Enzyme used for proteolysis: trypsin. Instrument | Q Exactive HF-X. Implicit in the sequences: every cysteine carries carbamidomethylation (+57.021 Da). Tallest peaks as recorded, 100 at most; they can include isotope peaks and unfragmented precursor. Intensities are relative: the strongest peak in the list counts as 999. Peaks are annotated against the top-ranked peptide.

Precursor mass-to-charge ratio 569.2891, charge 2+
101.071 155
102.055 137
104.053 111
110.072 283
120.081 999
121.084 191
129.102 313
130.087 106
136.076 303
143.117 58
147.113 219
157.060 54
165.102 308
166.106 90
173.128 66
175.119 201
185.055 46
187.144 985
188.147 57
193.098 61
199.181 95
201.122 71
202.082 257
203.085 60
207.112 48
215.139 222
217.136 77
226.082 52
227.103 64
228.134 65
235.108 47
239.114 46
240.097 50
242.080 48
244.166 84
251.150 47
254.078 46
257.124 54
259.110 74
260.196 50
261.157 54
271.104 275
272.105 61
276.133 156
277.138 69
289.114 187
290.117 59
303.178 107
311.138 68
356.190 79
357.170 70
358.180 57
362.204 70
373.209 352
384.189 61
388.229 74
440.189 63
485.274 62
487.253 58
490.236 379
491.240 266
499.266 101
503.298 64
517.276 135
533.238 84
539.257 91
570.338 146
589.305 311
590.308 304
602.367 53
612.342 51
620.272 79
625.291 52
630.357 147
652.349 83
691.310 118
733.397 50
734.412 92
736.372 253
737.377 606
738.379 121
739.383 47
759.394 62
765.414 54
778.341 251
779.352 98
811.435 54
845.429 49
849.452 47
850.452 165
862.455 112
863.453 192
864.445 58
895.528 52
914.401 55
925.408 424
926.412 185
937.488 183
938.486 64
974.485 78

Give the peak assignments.
120.081 (imm. F) | 121.084 (imm. F 13C) | 175.119 (y1) | 185.055 (b2-NH3) | 202.082 (b2) | 203.085 (b2 13C) | 271.104 (b3-H2O) | 272.105 (b3-H2O 13C) | 289.114 (b3) | 290.117 (b3 13C) | 358.180 (y3-H2O) | 384.189 (b4-H2O) | 490.236 (y5) | 589.305 (y6) | 736.372 (y7) | 849.452 (y8)

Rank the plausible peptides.
SNSLFVGGNSR (highly likely)
Probable second peptide in the scan: TKHTQQMEQYNEELENVR, charge 4, m/z 570.02; its peaks: 388.229 (y3) | 517.276 (y4) | 630.357 (y5) | 759.394 (y6)